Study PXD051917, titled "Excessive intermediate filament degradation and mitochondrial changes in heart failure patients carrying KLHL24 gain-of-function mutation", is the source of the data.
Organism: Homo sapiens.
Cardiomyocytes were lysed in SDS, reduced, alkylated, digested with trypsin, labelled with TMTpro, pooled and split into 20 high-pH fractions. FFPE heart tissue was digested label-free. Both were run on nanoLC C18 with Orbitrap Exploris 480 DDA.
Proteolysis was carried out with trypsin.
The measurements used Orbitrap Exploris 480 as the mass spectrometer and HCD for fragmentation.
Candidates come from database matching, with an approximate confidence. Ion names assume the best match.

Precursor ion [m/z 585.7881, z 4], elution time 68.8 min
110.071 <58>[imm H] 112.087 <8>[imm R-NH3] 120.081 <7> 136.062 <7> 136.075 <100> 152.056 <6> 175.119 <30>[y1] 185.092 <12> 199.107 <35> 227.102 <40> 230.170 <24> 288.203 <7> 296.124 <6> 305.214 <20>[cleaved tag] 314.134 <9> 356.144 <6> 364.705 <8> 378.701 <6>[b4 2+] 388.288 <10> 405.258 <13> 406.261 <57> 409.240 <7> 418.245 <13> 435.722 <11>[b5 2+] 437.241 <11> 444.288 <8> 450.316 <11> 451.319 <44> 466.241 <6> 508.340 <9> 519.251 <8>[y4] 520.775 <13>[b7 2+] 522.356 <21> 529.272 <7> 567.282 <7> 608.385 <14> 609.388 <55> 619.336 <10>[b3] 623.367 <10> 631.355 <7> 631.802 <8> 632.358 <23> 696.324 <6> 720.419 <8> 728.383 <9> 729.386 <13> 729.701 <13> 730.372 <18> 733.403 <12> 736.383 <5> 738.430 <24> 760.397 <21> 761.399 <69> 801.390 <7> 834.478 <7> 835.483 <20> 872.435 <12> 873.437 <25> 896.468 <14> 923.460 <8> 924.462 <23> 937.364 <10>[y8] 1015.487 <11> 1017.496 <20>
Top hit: [TMTpro]-QEGHNLGLLHGDMDQSER - 0.90
Calculated mass: 2339.1249 Da; Precursor error: -0.7 ppm; Explained intensity: 15%; Bonds covered: 7 of 17; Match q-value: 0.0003; Source protein: ATP-dependent RNA helicase DDX42 (DDX42, Q86XP3); Location: 520-537; Organism: Homo sapiens; Neutral mass: 2339.123 Da; Stretches of unproven order: Q1-G3, L6-G7, L8-H10, G11-D14, Q15-E17